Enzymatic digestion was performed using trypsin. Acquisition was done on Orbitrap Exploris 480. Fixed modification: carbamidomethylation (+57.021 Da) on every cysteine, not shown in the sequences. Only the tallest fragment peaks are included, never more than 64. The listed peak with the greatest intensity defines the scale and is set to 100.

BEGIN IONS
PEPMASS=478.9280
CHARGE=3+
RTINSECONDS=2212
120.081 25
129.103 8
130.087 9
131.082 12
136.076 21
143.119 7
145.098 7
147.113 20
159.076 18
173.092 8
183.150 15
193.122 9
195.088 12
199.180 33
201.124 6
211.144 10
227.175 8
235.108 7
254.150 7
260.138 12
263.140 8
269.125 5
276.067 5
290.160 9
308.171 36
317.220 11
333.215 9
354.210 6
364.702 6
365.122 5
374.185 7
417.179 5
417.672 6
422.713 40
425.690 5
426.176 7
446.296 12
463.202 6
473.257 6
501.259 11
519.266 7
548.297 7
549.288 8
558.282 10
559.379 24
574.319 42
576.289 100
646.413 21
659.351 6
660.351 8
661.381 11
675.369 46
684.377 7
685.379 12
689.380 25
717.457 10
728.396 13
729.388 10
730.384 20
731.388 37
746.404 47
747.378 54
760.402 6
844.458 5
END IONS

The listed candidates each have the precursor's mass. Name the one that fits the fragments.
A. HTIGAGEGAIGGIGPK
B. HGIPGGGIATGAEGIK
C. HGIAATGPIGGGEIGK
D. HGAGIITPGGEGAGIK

(B)
The number of matched b and y ions is 1 for A, 12 for B, 4 for C and 4 for D.

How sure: 99%
Assignments: 576.289 b7+; 746.404 y8+; 675.369 y7+; 574.319 y6+; 308.171 b3+; 689.380 b8+; 147.113 y1+; 159.076 int TG; 183.150 int IP-CO; 728.396 y8-H2O+; 195.088 b2+; 260.138 b6++; 131.082 int TG-CO; 661.381 a8+; 317.220 y3+; 501.259 b6-H2O+; 211.144 int IP; 729.388 y8-NH3+; 558.282 b7-H2O+; 130.087 y1-NH3+; 290.160 b3-H2O+; 129.103 y1-H2O+; 173.092 int AT; 519.266 b6+; 548.297 a7+; 145.098 int AT-CO; 473.257 p-NH3+++; 364.702 y8-H2O++; 760.402 b9+; 269.125 int PGGG